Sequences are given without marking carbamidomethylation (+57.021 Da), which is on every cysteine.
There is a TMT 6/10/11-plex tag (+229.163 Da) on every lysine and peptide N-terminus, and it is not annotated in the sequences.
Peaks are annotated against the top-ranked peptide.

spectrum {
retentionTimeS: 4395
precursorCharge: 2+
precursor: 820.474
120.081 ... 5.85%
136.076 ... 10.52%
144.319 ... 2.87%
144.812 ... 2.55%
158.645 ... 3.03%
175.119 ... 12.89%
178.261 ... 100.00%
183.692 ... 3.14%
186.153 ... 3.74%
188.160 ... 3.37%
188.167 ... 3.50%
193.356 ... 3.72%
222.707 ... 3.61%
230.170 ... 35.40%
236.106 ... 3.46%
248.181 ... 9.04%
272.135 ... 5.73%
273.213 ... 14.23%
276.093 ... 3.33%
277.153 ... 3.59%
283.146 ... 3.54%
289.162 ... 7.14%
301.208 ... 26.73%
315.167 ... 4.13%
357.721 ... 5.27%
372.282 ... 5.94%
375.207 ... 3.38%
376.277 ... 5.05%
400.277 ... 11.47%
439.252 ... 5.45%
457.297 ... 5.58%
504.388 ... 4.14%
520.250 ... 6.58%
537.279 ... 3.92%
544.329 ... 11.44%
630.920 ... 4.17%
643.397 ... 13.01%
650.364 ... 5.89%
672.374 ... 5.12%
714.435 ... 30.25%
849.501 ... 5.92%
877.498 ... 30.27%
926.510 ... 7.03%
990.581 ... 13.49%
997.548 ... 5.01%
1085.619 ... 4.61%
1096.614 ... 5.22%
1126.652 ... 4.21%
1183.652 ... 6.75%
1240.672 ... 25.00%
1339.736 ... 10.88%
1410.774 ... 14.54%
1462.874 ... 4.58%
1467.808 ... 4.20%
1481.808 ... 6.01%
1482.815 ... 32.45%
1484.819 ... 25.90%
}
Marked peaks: y1 at 175.119; y2 at 289.162; y4 at 537.279; y5 at 650.364; y7 at 926.510; y8 at 997.548; y9 at 1096.614; y10 at 1183.652; y11 at 1240.672; y12 at 1339.736; b1 at 301.208; b2 at 400.277; b3 at 457.297; b4 at 544.329; b5 at 643.397; b6 at 714.435; b7 at 877.498; b8 at 990.581; y2-NH3 at 272.135; y4-NH3 at 520.250; a1 at 273.213; a2 at 372.282; a7 at 849.501; internal-YL at 277.153; internal-GSVA at 315.167; immonium F at 120.081; immonium Y at 136.076; whole tag at 230.170
Interpretation: AVGSVAYLLFTNR (prob. 99%)
Formula: C73[13C]4H123N18[15N]O20 | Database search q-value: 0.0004

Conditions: Origin (species): Cricetulus griseus. Sample conditions: tmt channels: CHO-K1-IgG cells, CHL-YN-IgG cells, lung tissue (triplicates); fraction: 23. Cleavage enzyme: trypsin. Acquisition details: instrument Orbitrap Fusion Lumos, fragmentation HCD.